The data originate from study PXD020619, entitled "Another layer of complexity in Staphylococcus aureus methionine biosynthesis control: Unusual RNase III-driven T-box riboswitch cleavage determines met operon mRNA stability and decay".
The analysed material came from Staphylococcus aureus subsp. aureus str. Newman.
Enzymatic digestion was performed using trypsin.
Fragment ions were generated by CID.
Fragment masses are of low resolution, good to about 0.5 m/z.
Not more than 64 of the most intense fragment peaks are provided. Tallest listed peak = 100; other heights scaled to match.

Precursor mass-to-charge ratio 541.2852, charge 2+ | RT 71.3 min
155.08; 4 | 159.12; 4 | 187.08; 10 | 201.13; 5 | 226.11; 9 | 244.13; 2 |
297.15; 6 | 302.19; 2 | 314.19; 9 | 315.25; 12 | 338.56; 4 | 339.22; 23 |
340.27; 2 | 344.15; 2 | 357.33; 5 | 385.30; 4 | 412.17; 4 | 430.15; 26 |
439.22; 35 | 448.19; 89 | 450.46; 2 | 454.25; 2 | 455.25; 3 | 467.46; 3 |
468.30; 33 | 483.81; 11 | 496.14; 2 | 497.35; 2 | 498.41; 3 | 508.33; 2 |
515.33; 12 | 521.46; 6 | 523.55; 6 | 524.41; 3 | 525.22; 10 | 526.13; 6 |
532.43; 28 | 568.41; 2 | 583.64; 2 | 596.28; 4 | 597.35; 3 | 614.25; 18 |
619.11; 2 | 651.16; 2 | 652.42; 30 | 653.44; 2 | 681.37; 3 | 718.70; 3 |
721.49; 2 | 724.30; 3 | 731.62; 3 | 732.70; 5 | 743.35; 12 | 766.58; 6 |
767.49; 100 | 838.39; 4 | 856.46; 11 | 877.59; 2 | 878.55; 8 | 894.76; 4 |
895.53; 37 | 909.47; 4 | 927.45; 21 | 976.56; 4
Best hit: DAQDIAELAK[Label:13C(6)15N(2)]
Probability correct: 99%
PTMs: a heavy SILAC label on K10
Monoisotopic mass: 1080.5543 Da
Matched intensity: 81%
Bonds covered: 8 of 9
Protein match: Uncharacterized hydrolase SAV2581 (SAV2581, Q99R57)
Neutral mass: 1080.556 Da
What each peak is:
155.08; 4 = y1+ | 159.12; 4 = a2+ | 187.08; 10 = b2+ | 201.13; 5 = unknown | 226.11; 9 = y2+ | 244.13; 2 = unknown |
297.15; 6 = b3-H2O+ | 302.19; 2 = unknown | 314.19; 9 = unknown | 315.25; 12 = b3+ | 338.56; 4 = unknown | 339.22; 23 = y3+ |
340.27; 2 = unknown | 344.15; 2 = unknown | 357.33; 5 = unknown | 385.30; 4 = unknown | 412.17; 4 = b4-H2O+ | 430.15; 26 = b4+ |
439.22; 35 = y8-H2O++ | 448.19; 89 = y8++ | 450.46; 2 = unknown | 454.25; 2 = unknown | 455.25; 3 = unknown | 467.46; 3 = unknown |
468.30; 33 = y4+ | 483.81; 11 = y9++ | 496.14; 2 = unknown | 497.35; 2 = unknown | 498.41; 3 = unknown | 508.33; 2 = unknown |
515.33; 12 = unknown | 521.46; 6 = unknown | 523.55; 6 = unknown | 524.41; 3 = unknown | 525.22; 10 = b5-H2O+ | 526.13; 6 = unknown |
532.43; 28 = p-H2O++ | 568.41; 2 = unknown | 583.64; 2 = unknown | 596.28; 4 = b6-H2O+ | 597.35; 3 = unknown | 614.25; 18 = b6+ |
619.11; 2 = unknown | 651.16; 2 = unknown | 652.42; 30 = y6+ | 653.44; 2 = y6+ 13C | 681.37; 3 = unknown | 718.70; 3 = unknown |
721.49; 2 = unknown | 724.30; 3 = unknown | 731.62; 3 = unknown | 732.70; 5 = unknown | 743.35; 12 = b7+ | 766.58; 6 = unknown |
767.49; 100 = y7+ | 838.39; 4 = b8-H2O+ | 856.46; 11 = b8+ | 877.59; 2 = y8-H2O+ | 878.55; 8 = y8-NH3+ | 894.76; 4 = unknown |
895.53; 37 = y8+ | 909.47; 4 = b9-H2O+ | 927.45; 21 = b9+ | 976.56; 4 = unknown